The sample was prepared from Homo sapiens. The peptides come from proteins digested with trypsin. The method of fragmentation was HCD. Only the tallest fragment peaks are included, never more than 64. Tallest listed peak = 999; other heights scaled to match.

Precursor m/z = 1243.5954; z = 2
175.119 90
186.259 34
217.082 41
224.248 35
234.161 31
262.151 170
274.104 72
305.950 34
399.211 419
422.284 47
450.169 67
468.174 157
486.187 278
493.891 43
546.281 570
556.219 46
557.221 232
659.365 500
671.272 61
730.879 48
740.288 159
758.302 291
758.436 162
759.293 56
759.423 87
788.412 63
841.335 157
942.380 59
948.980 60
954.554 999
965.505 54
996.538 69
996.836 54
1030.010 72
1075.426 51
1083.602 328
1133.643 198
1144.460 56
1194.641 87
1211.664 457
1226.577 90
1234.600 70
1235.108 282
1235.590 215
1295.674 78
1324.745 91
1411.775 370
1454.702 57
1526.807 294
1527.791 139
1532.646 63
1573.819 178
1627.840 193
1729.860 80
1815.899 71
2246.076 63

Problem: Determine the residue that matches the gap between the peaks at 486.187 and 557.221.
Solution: Subtraction gives 71.034, which matches the residue mass of alanine (A) (71.037).

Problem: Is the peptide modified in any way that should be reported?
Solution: Yes. Mods: cyclisation to pyroglutamate on the N-terminus.

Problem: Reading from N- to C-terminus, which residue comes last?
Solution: It is arginine (R).

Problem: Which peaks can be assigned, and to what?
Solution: 175.12 y1, 262.15 y2, 399.21 y3, 546.28 y4, 659.37 y5, 758.44 y6, 954.55 y8, 1083.60 y9, 1211.66 y10, 1324.75 y11, 1411.78 y12, 1526.81 y13, 1627.84 y14, 965.51 y17 2+, 486.19 b5, 557.22 b6, 671.27 b7, 758.30 b8, 1075.43 b11, 1532.65 b15, 1194.64 y10-NH3, 468.17 b5-H2O, 740.29 b8-H2O, 841.34 b9-H2O, 942.38 b10-H2O, 1144.46 b12-H2O, 1234.60 parent-H2O 2+, 217.08 internal SE, 274.10 internal SEG

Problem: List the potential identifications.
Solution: [Gln->pyro-Glu]-QTSEGANSTTDSIQEPVVLFHSR
Certainty: 99%

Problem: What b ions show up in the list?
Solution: b5, b6, b7, b8, b11 and b15.

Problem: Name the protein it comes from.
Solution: Msx2-interacting protein (SPEN, Q96T58), residues 1564 to 1586.